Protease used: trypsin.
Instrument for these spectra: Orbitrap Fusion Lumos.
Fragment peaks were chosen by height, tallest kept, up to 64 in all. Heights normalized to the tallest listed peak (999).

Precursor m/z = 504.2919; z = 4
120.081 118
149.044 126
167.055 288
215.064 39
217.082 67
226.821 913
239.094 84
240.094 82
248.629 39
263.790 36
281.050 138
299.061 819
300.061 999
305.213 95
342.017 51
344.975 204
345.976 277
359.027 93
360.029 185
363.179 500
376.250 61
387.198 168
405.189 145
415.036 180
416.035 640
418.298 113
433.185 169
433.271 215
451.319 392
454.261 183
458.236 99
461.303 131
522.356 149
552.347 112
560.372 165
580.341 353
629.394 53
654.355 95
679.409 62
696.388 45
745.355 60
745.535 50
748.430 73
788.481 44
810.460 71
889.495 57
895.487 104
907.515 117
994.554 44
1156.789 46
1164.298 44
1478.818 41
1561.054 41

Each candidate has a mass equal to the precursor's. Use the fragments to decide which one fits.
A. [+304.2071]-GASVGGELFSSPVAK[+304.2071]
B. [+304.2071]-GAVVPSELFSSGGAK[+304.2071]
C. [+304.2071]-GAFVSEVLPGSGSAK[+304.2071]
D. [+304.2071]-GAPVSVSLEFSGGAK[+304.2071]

Option C: [+304.2071]-GAFVSEVLPGSGSAK[+304.2071]. Counting the matched b and y ions gives 3 for A, 4 for B, 10 for C and 4 for D.

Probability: 0.99
Fragment annotation: 120.081 is imm(F), 305.213 is intact tag, 433.271 is b2, 451.319 is y1, 454.261 is y7^2, 522.356 is y2, 552.347 is a3, 580.341 is b3, 679.409 is b4, 748.430 is b5-18, 810.460 is y6, 895.487 is b6, 907.515 is y7, 994.554 is b7